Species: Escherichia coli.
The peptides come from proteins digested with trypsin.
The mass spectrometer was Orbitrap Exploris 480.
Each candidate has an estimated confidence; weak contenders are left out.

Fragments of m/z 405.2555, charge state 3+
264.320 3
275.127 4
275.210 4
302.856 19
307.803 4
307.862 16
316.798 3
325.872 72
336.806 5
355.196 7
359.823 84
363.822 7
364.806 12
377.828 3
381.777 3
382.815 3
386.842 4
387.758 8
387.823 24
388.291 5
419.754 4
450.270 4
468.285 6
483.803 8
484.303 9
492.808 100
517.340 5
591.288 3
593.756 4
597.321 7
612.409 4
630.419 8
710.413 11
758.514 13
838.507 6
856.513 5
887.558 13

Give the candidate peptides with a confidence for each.
TKPEKLELKK [99%]

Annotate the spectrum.
y2 275.210
int KPE 355.196
y3 388.291
int PEKL 468.285
y8-H2O++ 483.803
y8-H2O++ M+1 484.303
y8++ 492.808
y4 517.340
int PEKLE 597.321
y5-H2O 612.409
y5 630.419
int PEKLEL 710.413
y6 758.514
y7 887.558

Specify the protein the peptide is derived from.
Large ribosomal subunit protein bL33 (rpmG, P0A7P1), residues 29 to 38.

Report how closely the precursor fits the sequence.
The error is +0.4 ppm relative to the theoretical m/z of 405.2553.

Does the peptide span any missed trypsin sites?
2, on the C-terminal side of K5 and K9.